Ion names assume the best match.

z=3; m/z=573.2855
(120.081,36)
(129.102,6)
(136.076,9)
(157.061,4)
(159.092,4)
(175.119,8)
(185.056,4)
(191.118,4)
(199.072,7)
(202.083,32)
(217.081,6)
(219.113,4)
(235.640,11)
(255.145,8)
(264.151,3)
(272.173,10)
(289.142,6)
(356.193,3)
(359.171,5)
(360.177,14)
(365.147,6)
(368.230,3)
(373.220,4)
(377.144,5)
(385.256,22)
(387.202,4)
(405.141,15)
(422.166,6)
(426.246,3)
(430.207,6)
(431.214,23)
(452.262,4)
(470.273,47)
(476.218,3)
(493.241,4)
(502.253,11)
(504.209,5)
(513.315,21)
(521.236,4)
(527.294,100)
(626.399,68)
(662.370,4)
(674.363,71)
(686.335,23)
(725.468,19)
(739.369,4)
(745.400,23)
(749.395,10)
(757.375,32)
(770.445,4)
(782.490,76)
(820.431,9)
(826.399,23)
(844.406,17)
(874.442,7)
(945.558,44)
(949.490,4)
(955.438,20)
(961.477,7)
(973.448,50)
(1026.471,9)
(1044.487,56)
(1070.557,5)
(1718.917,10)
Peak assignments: y1 +R = 175.119; y2 +P = 272.173; y3 +T = 373.220; y4 +P = 470.273; y4^2 = 235.640; y5 +G = 527.294; y5^2 = 264.151; y6 +F = 674.363; y7 +A = 745.400; y8 +E = 874.442; y9 +S = 961.477; b6 = 686.335; b7 +A = 757.375; b8 +S = 844.406; b9 +E = 973.448; b10 +A = 1044.487; y2-17 = 255.145; y3-17 = 356.193; y4-18 = 452.262; b7-18 = 739.369; b8-18 = 826.399; b9-18 = 955.438; b10-18 = 1026.471; internal AF-28 = 191.118; internal SE-18 = 199.072; internal SE = 217.081; internal AF = 219.113; imm. F = 120.081
Peptide matches:
  KGEEELASEAFGPTPR [99%]
PTMs: none
Intensity explained: 56%
Backbone bonds with an ion: 10 of 15
Neutral mass: 1716.835 Da
Order not shown by the fragments: K1-L6

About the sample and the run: Species in the dataset: Spodoptera frugiperda and Trichoplusia ni. Experimental condition: strain: High Five; material: cells; extract: tryptic peptides, high pH reversed-phase prefractionated; method: MaxQuant Andromeda peak list, HCD FTMS. Proteolysis was carried out with trypsin. Fragment peaks have been charge-reduced to 1+ wherever their charge could be determined.